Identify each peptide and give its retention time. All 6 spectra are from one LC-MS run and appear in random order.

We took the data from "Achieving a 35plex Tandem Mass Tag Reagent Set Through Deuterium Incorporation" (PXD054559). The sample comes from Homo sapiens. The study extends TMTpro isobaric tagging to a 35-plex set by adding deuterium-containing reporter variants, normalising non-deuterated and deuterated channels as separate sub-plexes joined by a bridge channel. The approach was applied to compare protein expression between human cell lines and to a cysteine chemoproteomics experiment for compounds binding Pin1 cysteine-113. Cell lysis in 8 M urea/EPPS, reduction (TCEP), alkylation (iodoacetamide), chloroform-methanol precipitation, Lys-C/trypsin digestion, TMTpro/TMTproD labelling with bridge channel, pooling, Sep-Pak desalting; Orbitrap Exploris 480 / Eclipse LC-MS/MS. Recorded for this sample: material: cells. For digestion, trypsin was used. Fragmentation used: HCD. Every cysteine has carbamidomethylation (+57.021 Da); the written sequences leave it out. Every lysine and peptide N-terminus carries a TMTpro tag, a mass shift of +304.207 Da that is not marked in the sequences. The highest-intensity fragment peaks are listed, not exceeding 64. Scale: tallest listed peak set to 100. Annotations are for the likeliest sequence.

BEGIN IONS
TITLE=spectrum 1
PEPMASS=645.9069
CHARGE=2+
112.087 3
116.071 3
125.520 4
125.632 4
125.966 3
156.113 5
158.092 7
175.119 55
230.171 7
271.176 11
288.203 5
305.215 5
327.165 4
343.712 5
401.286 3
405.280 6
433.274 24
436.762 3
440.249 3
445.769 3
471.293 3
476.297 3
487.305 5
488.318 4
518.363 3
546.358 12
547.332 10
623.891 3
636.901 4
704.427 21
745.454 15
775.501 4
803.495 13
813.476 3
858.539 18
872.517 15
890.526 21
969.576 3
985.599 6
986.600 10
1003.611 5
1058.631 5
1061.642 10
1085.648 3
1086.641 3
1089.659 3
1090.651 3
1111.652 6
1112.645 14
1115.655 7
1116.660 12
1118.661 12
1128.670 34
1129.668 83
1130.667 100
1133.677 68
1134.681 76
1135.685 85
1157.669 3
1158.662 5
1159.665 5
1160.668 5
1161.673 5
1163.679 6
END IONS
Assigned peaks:
ion	m/z
y1+	175.119
y2+	288.203
y3+	401.286
y4+	488.318
y7+	745.454
y8+	858.539
b1+	433.274
b2+	546.358
b4+	704.427
b5+	803.495
b6+	890.526
b7+	1003.611
y1-NH3+	158.092
y2-NH3+	271.176
y4-NH3+	471.293
b6-H2O+	872.517
b7-H2O+	985.599
a1+	405.280
a2+	518.363
a5+	775.501
precursor-H2O++	636.901
R-NH3 immonium	112.087
tag ion	305.215
Sequence: QITGVSILR
Confidence in the match: firm
Elution time: 50.2 minutes

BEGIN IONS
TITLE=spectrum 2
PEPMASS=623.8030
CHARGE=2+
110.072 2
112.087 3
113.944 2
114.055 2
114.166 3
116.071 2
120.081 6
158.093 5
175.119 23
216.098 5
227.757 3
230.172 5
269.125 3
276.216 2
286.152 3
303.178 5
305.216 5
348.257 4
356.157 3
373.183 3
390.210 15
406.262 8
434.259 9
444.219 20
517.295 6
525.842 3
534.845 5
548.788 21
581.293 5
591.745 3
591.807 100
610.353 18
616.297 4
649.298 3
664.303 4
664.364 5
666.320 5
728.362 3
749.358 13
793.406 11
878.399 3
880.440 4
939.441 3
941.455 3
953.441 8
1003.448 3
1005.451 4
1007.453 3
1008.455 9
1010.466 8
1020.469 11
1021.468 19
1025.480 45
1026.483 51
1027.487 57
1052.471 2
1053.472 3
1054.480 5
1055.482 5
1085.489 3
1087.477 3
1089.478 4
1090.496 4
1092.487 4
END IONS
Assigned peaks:
ion	m/z
y1+	175.119
y2+	303.178
y3+	390.210
y5+	666.320
b1+	434.259
b2+	581.293
b3+	728.362
y1-NH3+	158.093
y2-NH3+	286.152
y3-NH3+	373.183
y5-NH3+	649.298
y6-CH4SO+	749.358
b2-CH4SO+	517.295
b3-CH4SO+	664.364
b4-CH4SO+	793.406
b5-CH4SO+	880.440
b6-H2O+	1054.480
a1+	406.262
precursor-CH4SO++	591.807
R-NH3 immonium	112.087
F immonium	120.081
tag ion	305.216
b6-H2O+ iso1	1055.482
Sequence: EM(+15.99)FESQR
Confidence in the match: good
Elution time: 11.9 minutes

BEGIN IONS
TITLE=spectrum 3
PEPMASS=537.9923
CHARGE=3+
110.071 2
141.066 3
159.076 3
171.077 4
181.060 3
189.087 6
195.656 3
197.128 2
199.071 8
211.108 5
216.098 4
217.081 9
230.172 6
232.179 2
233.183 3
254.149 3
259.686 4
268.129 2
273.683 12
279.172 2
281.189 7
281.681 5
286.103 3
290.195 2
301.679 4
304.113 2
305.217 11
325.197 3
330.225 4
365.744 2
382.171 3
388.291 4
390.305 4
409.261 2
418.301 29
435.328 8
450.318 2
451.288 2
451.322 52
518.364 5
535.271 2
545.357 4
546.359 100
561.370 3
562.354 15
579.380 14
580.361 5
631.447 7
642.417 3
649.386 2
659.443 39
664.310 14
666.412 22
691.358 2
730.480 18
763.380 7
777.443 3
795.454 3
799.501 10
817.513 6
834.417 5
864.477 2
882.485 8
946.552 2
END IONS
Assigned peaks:
ion	m/z
y1+	451.322
y2+	579.380
y2++	290.195
y3+	666.412
y4+	795.454
y5+	882.485
b1+	418.301
b2+	546.359
b3+	659.443
b4+	730.480
b5+	817.513
b6+	946.552
y2-H2O+	561.370
y2-NH3+	562.354
y2-NH3++	281.681
y3-NH3+	649.386
y3-NH3++	325.197
y4-H2O+	777.443
y5-H2O+	864.477
b3-NH3+	642.417
b5-H2O+	799.501
a1+	390.305
a2+	518.364
a3+	631.447
internal AS-H2O	141.066
internal AS	159.076
internal SE-CO	189.087
internal SE-H2O	199.071
internal SQ	216.098
internal SE	217.081
internal SES-H2O	286.103
internal SES	304.113
tag ion	305.217
Sequence: LQIASESQK
Confidence in the match: firm
Elution time: 35.2 minutes

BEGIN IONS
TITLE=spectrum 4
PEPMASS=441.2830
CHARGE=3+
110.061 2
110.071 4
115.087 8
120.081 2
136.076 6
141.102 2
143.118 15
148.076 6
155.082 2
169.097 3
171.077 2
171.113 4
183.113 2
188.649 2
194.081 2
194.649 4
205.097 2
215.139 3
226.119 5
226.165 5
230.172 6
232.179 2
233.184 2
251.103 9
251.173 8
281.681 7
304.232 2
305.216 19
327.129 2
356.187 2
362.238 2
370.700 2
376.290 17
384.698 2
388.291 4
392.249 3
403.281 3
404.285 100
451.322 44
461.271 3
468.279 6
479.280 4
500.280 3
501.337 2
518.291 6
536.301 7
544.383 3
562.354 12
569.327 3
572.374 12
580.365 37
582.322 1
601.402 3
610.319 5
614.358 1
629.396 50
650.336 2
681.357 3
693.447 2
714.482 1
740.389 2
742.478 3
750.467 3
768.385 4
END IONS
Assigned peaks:
ion	m/z
y1+	451.322
y1++	226.165
y2+	580.365
y3+	693.447
y4+	750.467
b1+	404.285
b2+	501.337
b3+	572.374
b4+	629.396
b5+	742.478
y2-H2O+	562.354
y2-H2O++	281.681
a1+	376.290
a3+	544.383
a4+	601.402
a5+	714.482
internal PA-CO	141.102
internal GL-CO	143.118
internal PA	169.097
internal GL	171.113
internal PAG	226.119
tag ion	305.216
Sequence: VPAGLEK
Confidence in the match: firm
Elution time: 38.7 minutes

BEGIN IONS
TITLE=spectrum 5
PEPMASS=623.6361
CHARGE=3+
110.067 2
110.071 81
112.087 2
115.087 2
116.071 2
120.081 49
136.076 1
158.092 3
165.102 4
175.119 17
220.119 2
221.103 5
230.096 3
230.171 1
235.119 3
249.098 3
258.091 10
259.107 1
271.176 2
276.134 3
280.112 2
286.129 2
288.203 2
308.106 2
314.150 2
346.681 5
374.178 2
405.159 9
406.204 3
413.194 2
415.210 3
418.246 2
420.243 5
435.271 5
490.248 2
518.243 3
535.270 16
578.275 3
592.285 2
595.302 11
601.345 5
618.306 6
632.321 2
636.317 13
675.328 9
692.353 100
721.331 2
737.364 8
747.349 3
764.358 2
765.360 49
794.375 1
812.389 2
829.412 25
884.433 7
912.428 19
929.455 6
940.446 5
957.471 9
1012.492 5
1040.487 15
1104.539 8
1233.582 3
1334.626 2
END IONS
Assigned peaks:
ion	m/z
y1+	175.119
y2+	288.203
y3+	435.271
y4+	595.302
y5+	692.353
y5++	346.681
y6+	829.412
y6++	415.210
y7+	957.471
y8+	1104.539
y9+	1233.582
y10+	1334.626
b1+	420.243
b2+	535.270
b3+	636.317
b4+	765.360
b5+	912.428
b6+	1040.487
y1-NH3+	158.092
y2-NH3+	271.176
y3-NH3+	418.246
y4-NH3+	578.275
y5-NH3+	675.328
y6-NH3+	812.389
y7-NH3+	940.446
b3-H2O+	618.306
b4-H2O+	747.349
a4+	737.364
a5+	884.433
a6+	1012.492
internal PC-CO	230.096
internal HP	235.119
internal PC	258.091
internal FQ	276.134
internal CF-CO	280.112
internal CF	308.106
internal PCF	405.159
internal FQH	413.194
internal PCFL	518.243
H immonium	110.071
R-NH3 immonium	112.087
F immonium	120.081
Sequence: DDTEFQHPCFLR
Confidence in the match: firm
Elution time: 41.5 minutes

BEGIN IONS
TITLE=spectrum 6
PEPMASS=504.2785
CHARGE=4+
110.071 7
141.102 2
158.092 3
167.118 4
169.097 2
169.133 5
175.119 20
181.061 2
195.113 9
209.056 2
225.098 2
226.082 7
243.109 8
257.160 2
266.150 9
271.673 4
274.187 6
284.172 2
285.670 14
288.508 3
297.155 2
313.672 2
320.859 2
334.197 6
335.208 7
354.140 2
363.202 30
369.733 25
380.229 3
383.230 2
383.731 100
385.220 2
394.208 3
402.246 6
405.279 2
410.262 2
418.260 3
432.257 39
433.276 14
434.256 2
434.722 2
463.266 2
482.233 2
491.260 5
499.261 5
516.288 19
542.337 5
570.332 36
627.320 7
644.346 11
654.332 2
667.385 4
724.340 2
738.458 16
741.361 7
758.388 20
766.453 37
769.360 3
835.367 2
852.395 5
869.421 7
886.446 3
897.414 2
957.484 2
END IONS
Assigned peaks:
ion	m/z
y1+	175.119
y2+	274.187
y3+	402.246
y4+	516.288
y5+	644.346
y6+	758.388
y7+	886.446
y8+	957.484
b1+	433.276
b2+	570.332
b2++	285.670
b3+	667.385
b3++	334.197
b4+	766.453
b4++	383.731
b5++	432.257
y1-NH3+	158.092
y2-NH3+	257.160
y3-NH3+	385.220
y4-NH3+	499.261
y5-NH3+	627.320
y6-NH3+	741.361
y7-NH3+	869.421
a1+	405.279
a2+	542.337
a4+	738.458
internal PA-CO	141.102
internal PP-CO	167.118
internal PA	169.097
internal PP	195.113
internal QN	243.109
internal PPA	266.150
internal PAQ	297.155
internal PPPA	363.202
internal PPAQ	394.208
internal PPPAQ	491.260
H immonium	110.071
Sequence: QHPVPPPAQNQNQVR
Confidence in the match: firm
Elution time: 10.5 minutes